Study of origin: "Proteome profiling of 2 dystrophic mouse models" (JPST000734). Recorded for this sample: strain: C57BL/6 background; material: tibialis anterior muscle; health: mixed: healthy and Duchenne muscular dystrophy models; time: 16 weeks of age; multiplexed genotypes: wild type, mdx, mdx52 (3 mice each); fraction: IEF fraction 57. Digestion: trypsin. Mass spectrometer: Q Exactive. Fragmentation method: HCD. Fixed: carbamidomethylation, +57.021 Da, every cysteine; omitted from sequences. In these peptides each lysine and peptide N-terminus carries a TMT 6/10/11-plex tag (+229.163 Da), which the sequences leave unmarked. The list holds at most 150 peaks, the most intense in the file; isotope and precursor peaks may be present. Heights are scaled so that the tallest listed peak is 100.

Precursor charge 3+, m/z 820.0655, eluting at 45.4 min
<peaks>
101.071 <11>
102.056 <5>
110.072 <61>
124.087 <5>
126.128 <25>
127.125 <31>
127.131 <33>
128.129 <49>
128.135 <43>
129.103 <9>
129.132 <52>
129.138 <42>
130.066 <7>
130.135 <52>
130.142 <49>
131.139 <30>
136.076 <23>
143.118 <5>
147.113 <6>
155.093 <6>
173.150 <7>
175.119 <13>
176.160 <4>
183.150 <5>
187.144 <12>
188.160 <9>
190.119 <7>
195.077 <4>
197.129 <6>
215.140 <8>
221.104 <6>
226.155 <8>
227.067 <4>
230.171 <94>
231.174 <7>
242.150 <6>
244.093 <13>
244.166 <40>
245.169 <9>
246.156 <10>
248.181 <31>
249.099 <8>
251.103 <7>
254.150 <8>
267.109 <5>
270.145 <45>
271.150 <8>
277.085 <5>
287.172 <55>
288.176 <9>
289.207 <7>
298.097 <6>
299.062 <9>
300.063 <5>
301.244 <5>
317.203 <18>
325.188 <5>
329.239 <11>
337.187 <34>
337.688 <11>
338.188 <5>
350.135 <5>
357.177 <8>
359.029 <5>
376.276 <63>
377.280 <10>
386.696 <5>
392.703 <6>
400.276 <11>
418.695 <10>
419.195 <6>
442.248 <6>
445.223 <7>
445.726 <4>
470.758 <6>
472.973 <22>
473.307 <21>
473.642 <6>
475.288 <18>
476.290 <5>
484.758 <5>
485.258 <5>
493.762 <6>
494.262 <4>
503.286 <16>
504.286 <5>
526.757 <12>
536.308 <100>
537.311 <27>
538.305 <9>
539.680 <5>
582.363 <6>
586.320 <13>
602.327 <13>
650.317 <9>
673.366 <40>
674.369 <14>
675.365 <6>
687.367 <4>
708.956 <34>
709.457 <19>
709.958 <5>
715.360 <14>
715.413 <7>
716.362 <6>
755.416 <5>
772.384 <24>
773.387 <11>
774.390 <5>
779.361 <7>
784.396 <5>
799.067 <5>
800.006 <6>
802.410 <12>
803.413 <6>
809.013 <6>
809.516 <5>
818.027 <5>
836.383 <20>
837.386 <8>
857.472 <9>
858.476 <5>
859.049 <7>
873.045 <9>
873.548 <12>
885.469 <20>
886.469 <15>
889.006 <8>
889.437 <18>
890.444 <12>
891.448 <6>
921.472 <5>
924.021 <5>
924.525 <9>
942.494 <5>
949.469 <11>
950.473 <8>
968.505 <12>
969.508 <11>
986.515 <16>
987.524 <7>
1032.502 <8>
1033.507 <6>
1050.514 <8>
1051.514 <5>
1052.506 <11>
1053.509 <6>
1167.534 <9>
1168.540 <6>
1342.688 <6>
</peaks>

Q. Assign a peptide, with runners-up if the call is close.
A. SWM(ox)EGLTLQDYSEHCK (0.99)

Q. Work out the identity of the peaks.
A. Imm-Q 101.071, Imm-E 102.056, Imm-H 110.072, reporter ion 126.128, reporter ion 127.125, reporter ion 127.131, reporter ion 128.129, reporter ion 128.135, reporter ion 129.132, reporter ion 129.138, reporter ion 130.135, reporter ion 130.142, reporter ion 131.139, Imm-Y 136.076, cleaved tag 230.171, cleaved tag isotope 231.174, a1+ 289.207, b1+ 317.203, y3++ 337.187, y3++ isotope 337.688, y3++ 2nd isotope 338.188, int(LQD) 357.177, y1+ 376.276, y1+ isotope 377.280, y4-H2O++ 392.703, y5++ 445.223, y5++ isotope 445.726, a2+ 475.288, a2+ isotope 476.290, b2+ 503.286, b2+ isotope 504.286, y6++ 526.757, y2+ 536.308, y2+ isotope 537.311, b3-CH4SO+ 586.320, b3+ 650.317, y3+ 673.366, y3+ isotope 674.369, b4-CH4SO+ 715.360, b4-CH4SO+ isotope 716.362, b5-CH4SO+ 772.384, b5-CH4SO+ isotope 773.387, b5-CH4SO+ 2nd isotope 774.390, b4+ 779.361, y4-H2O+ 784.396, y4+ 802.410, y4+ isotope 803.413, b5+ 836.383, b5+ isotope 837.386, b6-CH4SO+ 885.469, b6-CH4SO+ isotope 886.469, y5+ 889.437, y5+ isotope 890.444, y5+ 2nd isotope 891.448, a6+ 921.472, b6+ 949.469, b6+ isotope 950.473, b7-CH4SO+ 986.515, b7-CH4SO+ isotope 987.524, b7-H2O+ 1032.502, b7-H2O+ isotope 1033.507, b7+ 1050.514, b7+ isotope 1051.514, y6+ 1052.506, y6+ isotope 1053.509, y7+ 1167.534, y7+ isotope 1168.540, b10-CH4SO+ 1342.688

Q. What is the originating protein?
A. 26S proteasome non-ATPase regulatory subunit 14 (Psmd14, O35593), residues 224 to 239.